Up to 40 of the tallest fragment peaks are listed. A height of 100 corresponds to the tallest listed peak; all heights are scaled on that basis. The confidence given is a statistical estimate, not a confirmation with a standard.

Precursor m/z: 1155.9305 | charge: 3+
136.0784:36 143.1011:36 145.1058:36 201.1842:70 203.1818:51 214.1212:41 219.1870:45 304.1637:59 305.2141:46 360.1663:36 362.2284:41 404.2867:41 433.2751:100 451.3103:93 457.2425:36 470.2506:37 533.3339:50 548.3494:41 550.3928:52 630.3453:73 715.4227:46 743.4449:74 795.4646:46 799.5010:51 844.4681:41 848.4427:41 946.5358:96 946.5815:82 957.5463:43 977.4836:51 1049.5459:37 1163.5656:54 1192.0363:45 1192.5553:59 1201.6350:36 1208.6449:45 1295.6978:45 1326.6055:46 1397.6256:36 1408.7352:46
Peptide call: (+304.21)-GGPNLTLGADGTENNENVLSGELNNMVK(+304.21) (fairly high)
PTMs: an iTRAQ 8-plex tag on the N-terminus and an iTRAQ 8-plex tag on K28
Formula: C131[13C]14H241N41[15N]2O52S
Theoretical neutral mass: 3464.7667 Da
Share of listed intensity explained: 36%
Cleavages seen: 11 of 27
What each peak is:
305.21 tag ion
362.23 b1
451.31 y1
533.33 y2-17
550.39 y2
630.35 b4
715.42 a5
743.44 b5
795.46 y4
844.47 b6
957.55 b7
1208.64 y8
1295.70 y9
1408.74 y10

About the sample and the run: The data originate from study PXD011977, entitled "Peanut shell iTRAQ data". Origin (species): Arachis hypogaea. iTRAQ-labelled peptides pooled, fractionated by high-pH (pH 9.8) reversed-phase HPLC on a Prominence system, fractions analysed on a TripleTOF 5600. Experimental condition: run type: fraction series; material: shell; extract: high-pH reversed-phase peptide fraction; itraq channels: mixed treatment conditions. Cleaved with trypsin. The data come from TripleTOF 5600.